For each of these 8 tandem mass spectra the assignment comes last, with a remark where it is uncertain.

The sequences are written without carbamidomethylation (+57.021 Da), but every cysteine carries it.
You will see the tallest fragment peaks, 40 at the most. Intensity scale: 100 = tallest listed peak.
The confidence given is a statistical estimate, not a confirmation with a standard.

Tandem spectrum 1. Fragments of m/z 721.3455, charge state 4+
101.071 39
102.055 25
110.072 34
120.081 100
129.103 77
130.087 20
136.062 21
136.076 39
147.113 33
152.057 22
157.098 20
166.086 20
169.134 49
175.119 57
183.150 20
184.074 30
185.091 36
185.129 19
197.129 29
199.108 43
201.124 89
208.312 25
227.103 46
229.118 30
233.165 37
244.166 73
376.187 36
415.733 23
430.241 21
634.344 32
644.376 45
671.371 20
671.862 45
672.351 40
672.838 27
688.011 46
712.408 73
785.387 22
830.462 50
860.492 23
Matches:
  IFDLADQRPATS(+79.97)PSGTSPEPVTIDASK picked at isotope +2 (0.30)
  IFDLADQRPATSPSGTS(+79.97)PEPVTIDASK picked at isotope +2 (0.15)
  IFDLADQRPAT(+79.97)SPSGTSPEPVTIDASK picked at isotope +2 (0.05)
Too few site-determining ions to place the modification firmly.
Annotated peaks under the best match: 147.113 (y1), 634.344 (y6), 830.462 (y8), 415.733 (y8^2), 376.187 (b3), 129.103 (y1-18), 130.087 (y1-17), 785.387 (b7-18), 233.165 (a2), 101.071 (imm Q), 102.055 (imm E), 120.081 (imm F)

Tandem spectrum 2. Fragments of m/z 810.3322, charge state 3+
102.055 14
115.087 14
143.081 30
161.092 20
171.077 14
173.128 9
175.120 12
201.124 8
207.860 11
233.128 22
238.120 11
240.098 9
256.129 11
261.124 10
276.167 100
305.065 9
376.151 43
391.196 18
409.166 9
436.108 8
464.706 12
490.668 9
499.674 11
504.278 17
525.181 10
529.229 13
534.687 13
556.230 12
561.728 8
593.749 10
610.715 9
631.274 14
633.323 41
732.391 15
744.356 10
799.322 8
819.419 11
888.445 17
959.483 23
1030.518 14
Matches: no confident match

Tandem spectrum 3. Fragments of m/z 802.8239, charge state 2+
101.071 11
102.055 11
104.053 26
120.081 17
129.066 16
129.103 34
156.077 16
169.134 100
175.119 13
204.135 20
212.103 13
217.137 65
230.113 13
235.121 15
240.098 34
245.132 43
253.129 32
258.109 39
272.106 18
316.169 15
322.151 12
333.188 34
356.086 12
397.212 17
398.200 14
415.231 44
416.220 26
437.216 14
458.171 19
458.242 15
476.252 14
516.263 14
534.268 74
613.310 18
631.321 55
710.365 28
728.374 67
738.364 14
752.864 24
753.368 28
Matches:
  SST(+79.97)MGADFPPPPSPH (0.35)
  S(+79.97)STMGADFPPPPSPH (0.30)
  SS(+79.97)TMGADFPPPPSPH (0.30)
Too few site-determining ions to place the modification firmly.
Annotated peaks under the best match: 156.077 (y1), 253.129 (y2), 437.216 (y4), 534.268 (y5), 631.321 (y6), 728.374 (y7), 356.086 (b3), 235.121 (y2-18), 322.151 (y3-18), 516.263 (y5-18), 613.310 (y6-18), 710.365 (y7-18), 258.109 (b3-98), 476.252 (internal-PPPPS), 104.053 (imm M), 120.081 (imm F)

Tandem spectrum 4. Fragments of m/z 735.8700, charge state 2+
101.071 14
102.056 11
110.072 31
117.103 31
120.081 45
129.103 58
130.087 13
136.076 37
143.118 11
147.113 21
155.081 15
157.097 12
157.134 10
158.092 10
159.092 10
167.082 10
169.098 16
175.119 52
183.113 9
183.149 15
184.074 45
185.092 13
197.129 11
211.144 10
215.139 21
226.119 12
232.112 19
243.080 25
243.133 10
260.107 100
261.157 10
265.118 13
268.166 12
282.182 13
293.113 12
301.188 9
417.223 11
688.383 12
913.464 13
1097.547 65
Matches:
  VCIPSPTMVYFR picked at isotope +1 (0.75)
Annotated peaks: 175.119 (y1), 913.464 (y7), 1097.547 (y9), 260.107 (b2), 158.092 (y1-17), 232.112 (a2), 120.081 (imm F), 136.076 (imm Y)

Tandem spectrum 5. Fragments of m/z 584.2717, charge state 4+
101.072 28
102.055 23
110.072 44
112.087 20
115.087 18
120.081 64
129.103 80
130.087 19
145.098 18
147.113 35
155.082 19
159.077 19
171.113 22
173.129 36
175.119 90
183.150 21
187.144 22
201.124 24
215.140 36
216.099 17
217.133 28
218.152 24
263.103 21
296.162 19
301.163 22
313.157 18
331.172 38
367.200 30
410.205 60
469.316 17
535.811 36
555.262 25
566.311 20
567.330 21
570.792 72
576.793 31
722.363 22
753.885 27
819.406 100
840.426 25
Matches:
  AT(+79.97)TGTGTGSASQTVTIPCHHIR picked at isotope +1 (0.20)
  ATTGTGTGS(+79.97)ASQTVTIPCHHIR picked at isotope +1 (0.10)
  ATTGTGTGSAS(+79.97)QTVTIPCHHIR picked at isotope +1 (0.05)
  ATTGTGTGSASQT(+79.97)VTIPCHHIR picked at isotope +1 (0.05)
Too few site-determining ions to place the modification firmly.
Annotated peaks under the best match: 175.119 (y1), 722.363 (y5), 819.406 (y6), 410.205 (y6^2), 155.082 (b2-98), 216.099 (internal-GTG), 101.072 (imm Q), 110.072 (imm H), 112.087 (imm R-17)

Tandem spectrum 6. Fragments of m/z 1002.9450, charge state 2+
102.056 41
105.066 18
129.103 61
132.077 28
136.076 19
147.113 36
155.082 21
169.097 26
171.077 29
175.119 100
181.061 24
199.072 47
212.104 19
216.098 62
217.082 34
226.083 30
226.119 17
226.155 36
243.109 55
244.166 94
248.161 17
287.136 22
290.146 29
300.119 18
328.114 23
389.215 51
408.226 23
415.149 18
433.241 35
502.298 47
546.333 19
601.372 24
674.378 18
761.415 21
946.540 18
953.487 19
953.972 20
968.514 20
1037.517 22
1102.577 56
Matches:
  SQANT(+79.97)SGLEFESGALGQTK (0.60)
  SQANTS(+79.97)GLEFESGALGQTK (0.35)
Too few site-determining ions to place the modification firmly.
Annotated peaks under the best match: 147.113 (y1), 248.161 (y2), 433.241 (y4), 674.378 (y7), 761.415 (y8), 216.098 (b2), 287.136 (b3), 129.103 (y1-18), 199.072 (b2-17), 102.056 (imm E)

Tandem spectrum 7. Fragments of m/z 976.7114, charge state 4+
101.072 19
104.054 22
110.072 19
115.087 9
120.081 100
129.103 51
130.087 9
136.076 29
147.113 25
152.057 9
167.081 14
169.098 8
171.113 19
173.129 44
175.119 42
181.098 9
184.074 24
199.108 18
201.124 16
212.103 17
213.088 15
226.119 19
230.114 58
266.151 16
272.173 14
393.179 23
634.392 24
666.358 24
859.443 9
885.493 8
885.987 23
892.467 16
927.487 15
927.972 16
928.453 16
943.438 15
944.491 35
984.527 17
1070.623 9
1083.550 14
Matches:
  TQYLMT(+79.97)PPASASSGSMDEPTPMDLDKPKPNPPPPVK picked at isotope +2 (0.30)
  TQYLMTPPASAS(+79.97)SGSMDEPTPMDLDKPKPNPPPPVK picked at isotope +2 (0.05)
  TQYLMTPPASASSGS(+79.97)MDEPTPMDLDKPKPNPPPPVK picked at isotope +2 (0.05)
  TQYLMTPPASASS(+79.97)GSMDEPTPMDLDKPKPNPPPPVK picked at isotope +2 (0.05)
Too few site-determining ions to place the modification firmly.
Annotated peaks under the best match: 147.113 (y1), 634.392 (y6), 1070.623 (y10), 885.493 (y16^2), 984.527 (y18^2), 230.114 (b2), 393.179 (b3), 129.103 (y1-18), 130.087 (y1-17), 927.487 (y17-17^2), 212.103 (b2-18), 213.088 (b2-17), 266.151 (internal-PPA), 101.072 (imm Q), 104.054 (imm M), 136.076 (imm Y), 885.987 (y16^2 isotope)

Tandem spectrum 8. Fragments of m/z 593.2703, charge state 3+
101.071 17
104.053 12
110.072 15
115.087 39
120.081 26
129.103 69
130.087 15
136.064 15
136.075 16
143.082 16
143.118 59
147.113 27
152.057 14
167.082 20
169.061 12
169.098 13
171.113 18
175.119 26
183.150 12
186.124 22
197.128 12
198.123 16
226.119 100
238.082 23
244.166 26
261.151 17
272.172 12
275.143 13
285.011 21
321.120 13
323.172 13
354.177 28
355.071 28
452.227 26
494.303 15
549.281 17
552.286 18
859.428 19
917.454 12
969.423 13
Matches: unassigned

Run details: The biological source of the sample is Neurospora crassa. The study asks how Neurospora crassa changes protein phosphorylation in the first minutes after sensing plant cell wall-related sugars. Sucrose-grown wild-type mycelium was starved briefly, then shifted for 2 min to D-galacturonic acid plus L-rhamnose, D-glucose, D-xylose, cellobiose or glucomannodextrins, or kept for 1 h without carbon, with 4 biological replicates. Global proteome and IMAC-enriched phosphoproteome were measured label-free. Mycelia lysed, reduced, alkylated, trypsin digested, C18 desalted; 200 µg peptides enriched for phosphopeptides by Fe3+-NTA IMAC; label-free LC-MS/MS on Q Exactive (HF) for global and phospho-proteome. The proteins underwent trypsin digestion.